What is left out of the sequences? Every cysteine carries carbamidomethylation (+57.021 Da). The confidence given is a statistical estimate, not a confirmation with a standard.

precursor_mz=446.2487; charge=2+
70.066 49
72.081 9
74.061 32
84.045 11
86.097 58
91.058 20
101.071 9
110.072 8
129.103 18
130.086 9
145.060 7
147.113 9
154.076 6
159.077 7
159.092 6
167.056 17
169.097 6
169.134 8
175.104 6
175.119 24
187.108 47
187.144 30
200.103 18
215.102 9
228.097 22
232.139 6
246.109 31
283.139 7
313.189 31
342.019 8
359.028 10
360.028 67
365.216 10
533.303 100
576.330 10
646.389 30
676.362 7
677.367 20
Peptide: SGTLSGLTR (almost certain)
Mods: none | Chemical formula: C36H66N12O14 | Theoretical neutral mass: 890.4821 Da | Backbone bonds with an ion: 4 of 8 | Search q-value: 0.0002 | Neutral mass: 890.483 Da | Order not shown by the fragments: S1-G2, S5-T8
Peak annotations:
70.066 49 none
72.081 9 none
74.061 32 imm(T)
84.045 11 none
86.097 58 imm(L/I)
91.058 20 none
101.071 9 none
110.072 8 none
129.103 18 none
130.086 9 none
145.060 7 b2
147.113 9 none
154.076 6 none
159.077 7 none
159.092 6 none
167.056 17 none
169.097 6 none
169.134 8 none
175.104 6 none
175.119 24 y1
187.108 47 none
187.144 30 none
200.103 18 none
215.102 9 none
228.097 22 b3-H2O
232.139 6 none
246.109 31 b3
283.139 7 none
313.189 31 none
342.019 8 none
359.028 10 none
360.028 67 none
365.216 10 y7-H2O++
533.303 100 y5
576.330 10 none
646.389 30 y6
676.362 7 none
677.367 20 none

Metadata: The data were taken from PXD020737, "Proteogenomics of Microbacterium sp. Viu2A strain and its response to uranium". The sample material stems from Microbacterium sp. Sample details: strain: Viu2A. Digestion of the proteins employed trypsin. These spectra were measured on Q Exactive HF.